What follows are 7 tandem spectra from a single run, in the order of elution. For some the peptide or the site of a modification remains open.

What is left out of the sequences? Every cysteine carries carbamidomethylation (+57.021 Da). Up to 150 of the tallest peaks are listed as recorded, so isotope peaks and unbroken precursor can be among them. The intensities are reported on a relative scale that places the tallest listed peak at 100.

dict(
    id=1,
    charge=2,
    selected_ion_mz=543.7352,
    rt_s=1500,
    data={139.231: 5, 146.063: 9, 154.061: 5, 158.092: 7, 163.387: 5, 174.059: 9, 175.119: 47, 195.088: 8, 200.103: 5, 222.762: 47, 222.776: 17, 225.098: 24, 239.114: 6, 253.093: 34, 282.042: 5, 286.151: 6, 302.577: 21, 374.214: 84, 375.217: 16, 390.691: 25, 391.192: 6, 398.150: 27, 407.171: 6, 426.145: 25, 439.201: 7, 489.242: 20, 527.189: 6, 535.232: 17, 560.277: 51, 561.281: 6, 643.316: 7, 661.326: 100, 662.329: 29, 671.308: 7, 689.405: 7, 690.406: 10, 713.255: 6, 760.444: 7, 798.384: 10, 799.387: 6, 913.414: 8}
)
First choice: [+42.0106]-MDHTADAQR
Reliability: 0.99
Annotation: 146.063 a1 | 158.092 y1-NH3 | 174.059 b1 | 175.119 y1 | 200.103 AQ internal | 225.098 DH-CO internal | 239.114 HT internal | 253.093 DH internal | 286.151 y2-NH3 | 374.214 y3 | 375.217 y3 iso1 | 390.691 y7-H2O 2+ | 391.192 y7-H2O 2+ iso1 | 398.150 a3 | 426.145 b3 | 489.242 y4 | 527.189 b4 | 560.277 y5 | 561.281 y5 iso1 | 643.316 y6-H2O | 661.326 y6 | 662.329 y6 iso1 | 713.255 b6 | 798.384 y7 | 799.387 y7 iso1 | 913.414 y8

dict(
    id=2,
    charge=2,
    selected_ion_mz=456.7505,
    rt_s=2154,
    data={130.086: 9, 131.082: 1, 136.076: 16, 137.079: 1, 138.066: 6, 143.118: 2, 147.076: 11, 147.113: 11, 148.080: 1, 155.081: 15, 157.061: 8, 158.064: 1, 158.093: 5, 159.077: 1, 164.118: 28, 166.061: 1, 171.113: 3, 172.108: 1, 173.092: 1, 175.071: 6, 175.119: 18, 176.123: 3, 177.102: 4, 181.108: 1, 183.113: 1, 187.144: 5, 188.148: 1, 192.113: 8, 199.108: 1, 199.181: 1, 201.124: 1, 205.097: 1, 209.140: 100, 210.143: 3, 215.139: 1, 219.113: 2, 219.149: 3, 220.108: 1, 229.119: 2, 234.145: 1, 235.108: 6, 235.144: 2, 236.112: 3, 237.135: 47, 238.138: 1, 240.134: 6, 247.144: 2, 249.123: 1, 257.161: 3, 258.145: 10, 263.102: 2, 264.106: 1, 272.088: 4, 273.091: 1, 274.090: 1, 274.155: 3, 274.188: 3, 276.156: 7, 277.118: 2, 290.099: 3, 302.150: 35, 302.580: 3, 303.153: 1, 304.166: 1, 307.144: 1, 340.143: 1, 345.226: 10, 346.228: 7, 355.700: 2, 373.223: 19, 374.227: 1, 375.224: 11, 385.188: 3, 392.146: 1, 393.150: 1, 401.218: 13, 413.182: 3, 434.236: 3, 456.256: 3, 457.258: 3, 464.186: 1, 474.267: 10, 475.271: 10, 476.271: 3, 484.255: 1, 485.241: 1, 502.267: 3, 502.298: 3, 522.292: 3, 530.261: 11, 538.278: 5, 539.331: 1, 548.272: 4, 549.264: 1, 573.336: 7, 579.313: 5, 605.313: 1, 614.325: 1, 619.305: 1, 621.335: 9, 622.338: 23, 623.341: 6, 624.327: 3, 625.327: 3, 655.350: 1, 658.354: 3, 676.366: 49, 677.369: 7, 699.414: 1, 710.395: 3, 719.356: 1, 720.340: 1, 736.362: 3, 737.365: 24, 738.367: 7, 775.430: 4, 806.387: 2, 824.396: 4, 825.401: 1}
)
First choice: HVPGFVEK
Reliability: 0.99
Annotation: 130.086 y1-NH3 | 147.113 y1 | 209.140 a2 | 210.143 a2 iso1 | 237.135 b2 | 238.138 b2 iso1 | 258.145 y2-H2O | 276.156 y2 | 302.150 PGF internal | 303.153 PGF internal iso1 | 304.166 GFV internal | 375.224 y3 | 401.218 VPGF internal | 522.292 y4 | 530.261 PGFVE internal | 538.278 b5 | 579.313 y5 | 658.354 y6-H2O | 676.366 y6 | 677.369 y6 iso1 | 775.430 y7

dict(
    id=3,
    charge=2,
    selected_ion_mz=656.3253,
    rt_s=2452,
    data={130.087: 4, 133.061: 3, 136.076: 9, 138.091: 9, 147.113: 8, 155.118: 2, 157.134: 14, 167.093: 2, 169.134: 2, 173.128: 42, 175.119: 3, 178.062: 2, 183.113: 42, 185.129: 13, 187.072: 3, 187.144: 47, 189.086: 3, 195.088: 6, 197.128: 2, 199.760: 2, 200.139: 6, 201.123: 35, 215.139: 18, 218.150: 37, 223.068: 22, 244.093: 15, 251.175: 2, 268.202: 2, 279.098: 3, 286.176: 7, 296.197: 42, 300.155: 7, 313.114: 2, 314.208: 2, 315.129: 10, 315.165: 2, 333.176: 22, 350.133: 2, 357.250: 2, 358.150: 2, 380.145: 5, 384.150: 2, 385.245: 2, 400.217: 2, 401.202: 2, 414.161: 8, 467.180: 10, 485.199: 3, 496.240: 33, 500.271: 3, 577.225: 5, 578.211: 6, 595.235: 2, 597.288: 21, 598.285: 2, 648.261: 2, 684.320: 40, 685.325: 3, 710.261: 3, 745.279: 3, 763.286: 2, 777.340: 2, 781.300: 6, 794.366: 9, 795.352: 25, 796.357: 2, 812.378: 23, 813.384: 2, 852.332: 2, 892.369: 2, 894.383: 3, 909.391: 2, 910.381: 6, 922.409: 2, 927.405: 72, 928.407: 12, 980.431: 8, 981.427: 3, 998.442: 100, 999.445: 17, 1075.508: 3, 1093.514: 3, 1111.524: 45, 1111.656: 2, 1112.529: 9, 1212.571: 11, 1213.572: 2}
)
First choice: VTLADQSTYDAK
Reliability: 0.99
Annotation: 130.087 y1-NH3 | 136.076 imm(Y) | 147.113 y1 | 157.134 LA-CO internal | 173.128 a2 | 183.113 b2-H2O | 185.129 LA internal | 187.072 AD internal | 187.144 TL-CO internal | 189.086 ST internal | 197.128 TL-H2O internal | 200.139 y2-H2O | 201.123 b2 | 215.139 TL internal | 218.150 y2 | 244.093 DQ internal | 279.098 YD internal | 286.176 TLA internal | 296.197 b3-H2O | 300.155 LAD internal | 314.208 b3 | 315.129 ADQ internal | 315.165 y3-H2O | 333.176 y3 | 350.133 YDA internal | 357.250 a4 | 380.145 TYD internal | 385.245 b4 | 401.202 TLAD internal | 467.180 STYD internal | 496.240 y4 | 500.271 b5 | 597.288 y5 | 684.320 y6 | 685.325 y6 iso1 | 794.366 y7-H2O | 795.352 y7-NH3 | 796.357 y7-NH3 iso1 | 812.378 y7 | 813.384 y7 iso1 | 909.391 y8-H2O | 910.381 y8-NH3 | 927.405 y8 | 928.407 y8 iso1 | 980.431 y9-H2O | 981.427 y9-H2O iso1 | 998.442 y9 | 999.445 y9 iso1 | 1093.514 y10-H2O | 1111.524 y10 | 1112.529 y10 iso1 | 1212.571 y11 | 1213.572 y11 iso1

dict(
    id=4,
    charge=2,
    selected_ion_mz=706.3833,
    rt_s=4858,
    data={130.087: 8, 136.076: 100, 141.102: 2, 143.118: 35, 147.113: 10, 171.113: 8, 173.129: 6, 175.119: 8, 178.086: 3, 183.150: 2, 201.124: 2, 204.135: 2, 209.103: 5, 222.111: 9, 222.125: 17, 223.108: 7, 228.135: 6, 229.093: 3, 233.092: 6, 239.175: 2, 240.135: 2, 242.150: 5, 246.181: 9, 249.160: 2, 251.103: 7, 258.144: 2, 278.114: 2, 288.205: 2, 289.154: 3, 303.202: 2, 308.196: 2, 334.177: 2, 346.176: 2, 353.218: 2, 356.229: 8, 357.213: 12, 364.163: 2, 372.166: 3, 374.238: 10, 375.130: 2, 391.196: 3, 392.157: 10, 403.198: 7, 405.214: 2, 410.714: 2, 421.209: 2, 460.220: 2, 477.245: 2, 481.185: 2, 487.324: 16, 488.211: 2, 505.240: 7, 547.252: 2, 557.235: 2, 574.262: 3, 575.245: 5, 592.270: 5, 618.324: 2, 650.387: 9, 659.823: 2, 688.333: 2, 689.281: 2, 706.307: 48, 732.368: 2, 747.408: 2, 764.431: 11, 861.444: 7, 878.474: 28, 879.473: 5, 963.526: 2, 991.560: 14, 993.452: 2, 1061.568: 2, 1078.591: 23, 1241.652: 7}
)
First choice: GIYSLNNYLQVK
Reliability: 0.99
Annotation: 130.087 y1-NH3 | 136.076 imm(Y) | 143.118 a2 | 147.113 y1 | 171.113 b2 | 173.129 SL-CO internal | 201.124 SL internal | 223.108 YS-CO internal | 228.135 LN internal | 229.093 NN internal | 233.092 YS-H2O internal | 242.150 LQ internal | 246.181 y2 | 251.103 YS internal | 278.114 NY internal | 334.177 b3 | 356.229 y3-H2O | 357.213 y3-NH3 | 374.238 y3 | 391.196 NYL internal | 392.157 NNY internal | 403.198 b4-H2O | 405.214 YLQ internal | 421.209 b4 | 487.324 y4 | 505.240 LNNY internal | 650.387 y5 | 747.408 y6-NH3 | 764.431 y6 | 861.444 y7-NH3 | 878.474 y7 | 879.473 y7 iso1 | 991.560 y8 | 1061.568 y9-NH3 | 1078.591 y9 | 1241.652 y10

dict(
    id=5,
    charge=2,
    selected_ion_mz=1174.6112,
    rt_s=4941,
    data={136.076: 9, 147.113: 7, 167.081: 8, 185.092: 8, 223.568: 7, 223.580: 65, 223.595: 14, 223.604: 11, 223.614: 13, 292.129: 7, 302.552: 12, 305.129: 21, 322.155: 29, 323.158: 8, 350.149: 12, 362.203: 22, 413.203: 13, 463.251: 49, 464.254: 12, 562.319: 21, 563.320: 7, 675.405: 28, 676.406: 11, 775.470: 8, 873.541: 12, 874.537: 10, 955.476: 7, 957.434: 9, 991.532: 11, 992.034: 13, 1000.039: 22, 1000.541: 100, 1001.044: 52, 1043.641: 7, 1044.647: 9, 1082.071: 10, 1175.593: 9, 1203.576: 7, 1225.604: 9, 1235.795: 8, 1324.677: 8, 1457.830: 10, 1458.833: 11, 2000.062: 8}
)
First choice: WYPSVEEGNDKGIVVLVTSQK
Reliability: 0.90
Annotation: 136.076 imm(Y) | 147.113 y1 | 322.155 a2 | 323.158 a2 iso1 | 350.149 b2 | 362.203 y3 | 413.203 PSVE internal | 463.251 y4 | 464.254 y4 iso1 | 562.319 y5 | 563.320 y5 iso1 | 675.405 y6 | 676.406 y6 iso1 | 873.541 y8 | 874.537 y8 iso1 | 991.532 y19-NH3 2+ | 992.034 y19-NH3 2+ iso1 | 1000.039 y19 2+ | 1043.641 y10 | 1044.647 y10 iso1 | 1457.830 y14 | 1458.833 y14 iso1

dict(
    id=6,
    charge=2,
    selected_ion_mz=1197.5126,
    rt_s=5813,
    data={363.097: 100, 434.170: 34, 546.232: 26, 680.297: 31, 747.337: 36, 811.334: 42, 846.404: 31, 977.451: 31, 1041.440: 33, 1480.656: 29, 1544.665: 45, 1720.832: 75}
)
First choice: CSDVSSTIDSSLTMVMGDDM[+15.9949]VK
Reliability: 0.50
Annotation: 363.097 b3 | 680.297 y6 | 747.337 y7-CH4SO | 811.334 y7 | 846.404 y8-CH4SO | 1041.440 y9 | 1544.665 y14

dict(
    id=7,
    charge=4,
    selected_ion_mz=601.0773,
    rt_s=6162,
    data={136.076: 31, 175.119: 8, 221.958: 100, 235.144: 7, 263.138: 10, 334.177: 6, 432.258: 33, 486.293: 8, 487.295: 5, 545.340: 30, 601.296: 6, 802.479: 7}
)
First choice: VYAIGNPFGLDHTLTTGVISGLR
Reliability: 0.90
Annotation: 136.076 imm(Y) | 175.119 y1 | 235.144 a2 | 263.138 b2 | 334.177 b3 | 432.258 y4 | 545.340 y5 | 802.479 y8

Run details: This sample is of Cajanus cajan origin. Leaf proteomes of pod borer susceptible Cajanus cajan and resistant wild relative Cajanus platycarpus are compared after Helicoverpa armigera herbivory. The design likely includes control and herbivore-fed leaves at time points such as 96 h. Recorded for this sample: material: leaf. The peptides result from digestion with trypsin. Run on Q Exactive HF.